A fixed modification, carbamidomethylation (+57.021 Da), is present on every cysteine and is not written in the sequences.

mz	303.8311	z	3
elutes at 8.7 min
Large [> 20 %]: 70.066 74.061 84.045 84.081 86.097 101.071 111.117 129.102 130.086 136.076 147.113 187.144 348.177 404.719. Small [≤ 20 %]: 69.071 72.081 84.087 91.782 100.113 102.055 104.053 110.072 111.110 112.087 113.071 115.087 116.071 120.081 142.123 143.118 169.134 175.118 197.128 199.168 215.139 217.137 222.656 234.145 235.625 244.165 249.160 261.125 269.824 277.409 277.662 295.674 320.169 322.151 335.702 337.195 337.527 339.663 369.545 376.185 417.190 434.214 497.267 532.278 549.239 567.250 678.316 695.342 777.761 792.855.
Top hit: TIYRNDK (very strong, 99%)
PTMs: none | Chemical formula: C39H64N12O13 | Monoisotopic mass: 908.4716 Da | Intensity explained: 58% | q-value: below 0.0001 | Source protein: Ras-related protein Rab-3A (Rab3a, P63011) | Residues: 63-69 | Neutral mass: 908.471 Da | Order not shown by the fragments: N5-D6
Explained peaks:
74.06: y1²⁺
84.08: immonium K-NH3
86.10: immonium L/I
112.09: immonium R-NH3
129.10: y1-H2O
130.09: y1-NH3
136.08: immonium Y
147.11: y1
187.14: a2
197.13: b2-H2O
215.14: b2
320.17: int. YR
339.66: y5-NH3²⁺
348.18: y5²⁺
376.19: y3
404.72: y6²⁺
434.21: int. YRN
532.28: y4
549.24: int. YRND
678.32: y5-NH3
695.34: y5

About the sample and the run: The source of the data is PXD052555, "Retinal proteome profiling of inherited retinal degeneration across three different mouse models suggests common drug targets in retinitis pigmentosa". The sample was taken from Mus musculus. Experimental condition: material: retina; genotype: wild type; health: healthy; time: postnatal day 38; setting: dark rearing to postnatal day 28, then cyclic light rearing for 9 days; sex: female. Enzyme: trypsin. Spectra from Q Exactive, fragmentation method HCD.